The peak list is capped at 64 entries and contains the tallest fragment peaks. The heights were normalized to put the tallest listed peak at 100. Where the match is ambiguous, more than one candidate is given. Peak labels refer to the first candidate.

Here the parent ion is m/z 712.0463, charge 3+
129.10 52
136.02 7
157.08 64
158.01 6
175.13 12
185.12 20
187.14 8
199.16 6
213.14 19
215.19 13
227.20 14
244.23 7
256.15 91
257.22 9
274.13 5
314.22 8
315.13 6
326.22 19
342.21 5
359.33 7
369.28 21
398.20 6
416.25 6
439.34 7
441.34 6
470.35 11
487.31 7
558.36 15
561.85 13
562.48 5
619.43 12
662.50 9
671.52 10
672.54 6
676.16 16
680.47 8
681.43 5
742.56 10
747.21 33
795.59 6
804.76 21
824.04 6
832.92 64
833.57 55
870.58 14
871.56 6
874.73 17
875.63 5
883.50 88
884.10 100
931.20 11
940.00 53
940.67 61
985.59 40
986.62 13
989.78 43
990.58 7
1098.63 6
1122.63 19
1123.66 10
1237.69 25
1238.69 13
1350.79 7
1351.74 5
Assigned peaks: 129.10 = a1; 157.08 = b1; 175.13 = y1; 185.12 = b3++; 244.23 = y4++; 256.15 = b2; 342.21 = y3-NH3; 359.33 = y3; 369.28 = b3; 470.35 = b4; 487.31 = y4; 558.36 = y5; 561.85 = y10++; 619.43 = y11++; 671.52 = y6; 676.16 = y12++; 742.56 = y7; 747.21 = y14++; 795.59 = y15-H2O++; 804.76 = y15++; 824.04 = y16-H2O++; 832.92 = y16++; 870.58 = y8; 871.56 = y8 isotope; 883.50 = y17++; 931.20 = y18-H2O++; 940.00 = y18++; 985.59 = y9; 986.62 = y9 isotope; 989.78 = y19++; 1122.63 = y10; 1123.66 = y10 isotope; 1237.69 = y11; 1238.69 = y11 isotope; 1350.79 = y12; 1351.74 = y12 isotope
Match: [+43.0058]-IVITGDAALDHDQALAQAIR, 90%
Mods: carbamylation on the N-terminus
Elemental formula: C91H152N28O31
Calculated monoisotopic mass: 2133.1178 Da
Error: -0.4 ppm
Intensity explained: 67%
Cleavages seen: 17 of 19
Protein match: Band 4.1-like protein 2 (Epb41l2, O70318)
Residues: 941-960
Residues the ladder does not order: A18-I19

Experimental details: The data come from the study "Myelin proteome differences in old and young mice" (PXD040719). Biological source: Mus musculus. Sample details: strain: C57BL/6J; material: sciatic nerve myelin fraction (pooled nerves); extract: myelin isolated by sucrose gradient ultracentrifugation. Proteolytic enzyme: trypsin. MS2 spectra: HCD, acquired on Orbitrap Fusion Lumos. Expect fragment mass errors of up to 0.5 m/z.